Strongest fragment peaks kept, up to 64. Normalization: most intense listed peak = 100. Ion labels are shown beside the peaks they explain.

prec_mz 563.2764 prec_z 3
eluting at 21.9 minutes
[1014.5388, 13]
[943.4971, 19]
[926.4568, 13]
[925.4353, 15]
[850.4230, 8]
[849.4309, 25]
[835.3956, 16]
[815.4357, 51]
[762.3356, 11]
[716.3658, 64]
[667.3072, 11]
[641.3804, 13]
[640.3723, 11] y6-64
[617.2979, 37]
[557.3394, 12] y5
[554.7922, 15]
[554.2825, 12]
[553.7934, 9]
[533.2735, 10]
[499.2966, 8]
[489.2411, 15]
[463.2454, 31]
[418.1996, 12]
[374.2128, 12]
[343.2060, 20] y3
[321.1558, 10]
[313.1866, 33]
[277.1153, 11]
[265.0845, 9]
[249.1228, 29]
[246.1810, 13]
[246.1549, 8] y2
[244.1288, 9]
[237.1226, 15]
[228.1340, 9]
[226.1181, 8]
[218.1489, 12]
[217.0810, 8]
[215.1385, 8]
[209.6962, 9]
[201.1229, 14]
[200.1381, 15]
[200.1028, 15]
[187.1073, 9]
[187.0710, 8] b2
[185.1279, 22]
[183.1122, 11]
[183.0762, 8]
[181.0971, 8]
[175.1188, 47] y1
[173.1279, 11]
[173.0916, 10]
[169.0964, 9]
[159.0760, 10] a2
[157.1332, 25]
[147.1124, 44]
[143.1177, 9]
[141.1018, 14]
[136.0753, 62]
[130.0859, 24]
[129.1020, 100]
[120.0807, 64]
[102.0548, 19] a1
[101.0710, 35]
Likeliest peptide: EGRN(+0.98)PATGEAM(+15.99)TIPAR (prob. 20%); alternatively EGRNPATGEAM(+15.99)TIPAR via the M+1 peak (prob. 10%)
A deamidated peptide is hard to tell from a heavier isotope of the unmodified one.
Observed mass: 1686.807 Da

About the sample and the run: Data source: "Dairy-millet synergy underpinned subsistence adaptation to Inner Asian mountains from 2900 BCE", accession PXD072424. Conditions of this sample: organism: Homo sapiens; material: dental calculus; extract: EDTA demineralization, FASP tryptic digest. Proteins were proteolysed with trypsin. Source instrument: Q Exactive HF.